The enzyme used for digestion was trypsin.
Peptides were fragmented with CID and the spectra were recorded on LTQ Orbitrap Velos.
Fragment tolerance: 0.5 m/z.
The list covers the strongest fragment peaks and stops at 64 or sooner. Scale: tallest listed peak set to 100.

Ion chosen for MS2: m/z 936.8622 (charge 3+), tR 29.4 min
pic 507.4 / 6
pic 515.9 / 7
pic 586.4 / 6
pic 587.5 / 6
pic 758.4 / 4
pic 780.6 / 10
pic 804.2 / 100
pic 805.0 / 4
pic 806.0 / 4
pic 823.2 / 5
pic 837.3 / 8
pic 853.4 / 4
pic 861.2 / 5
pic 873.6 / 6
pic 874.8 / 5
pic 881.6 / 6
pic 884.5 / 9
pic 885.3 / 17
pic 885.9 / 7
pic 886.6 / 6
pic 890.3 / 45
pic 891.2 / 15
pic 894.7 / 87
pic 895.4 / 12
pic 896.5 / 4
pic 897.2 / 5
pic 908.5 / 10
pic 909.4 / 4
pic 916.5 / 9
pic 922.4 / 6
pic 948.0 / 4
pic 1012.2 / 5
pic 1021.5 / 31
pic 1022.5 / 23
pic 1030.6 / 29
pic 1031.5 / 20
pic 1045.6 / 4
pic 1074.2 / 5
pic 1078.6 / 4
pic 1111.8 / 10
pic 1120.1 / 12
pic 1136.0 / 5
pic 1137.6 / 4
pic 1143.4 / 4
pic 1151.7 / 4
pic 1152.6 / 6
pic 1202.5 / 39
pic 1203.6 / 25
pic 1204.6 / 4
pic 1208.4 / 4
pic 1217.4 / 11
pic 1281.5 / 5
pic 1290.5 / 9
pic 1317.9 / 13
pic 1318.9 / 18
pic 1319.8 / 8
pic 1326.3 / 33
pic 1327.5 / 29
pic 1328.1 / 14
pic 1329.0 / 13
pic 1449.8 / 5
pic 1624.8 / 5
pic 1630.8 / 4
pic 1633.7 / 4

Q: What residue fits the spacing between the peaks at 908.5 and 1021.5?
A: Here the gap is 113.0, a match for leucine or isoleucine (L/I) with its residue mass of 113.1.

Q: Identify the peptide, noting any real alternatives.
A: (+229.16)-K(+229.16)GAAEDGDK(+229.16)LDIGNTEMK(+229.16) - very high, 99%

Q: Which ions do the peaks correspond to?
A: y2 (507.4); y6 (908.5); y7 (1021.5); y10++ (804.2); y12++ (890.3); y14++ (1012.2); y17++ (1111.8); b1 (587.5); b6 (1030.6); b6++ (515.9); b8 (1202.5); b9++ (780.6); b11++ (894.7); b16++ (1151.7); b17++ (1217.4); y6 M+1 (909.4); y7 M+1 (1022.5); b6 M+1 (1031.5); b8 M+1 (1203.6)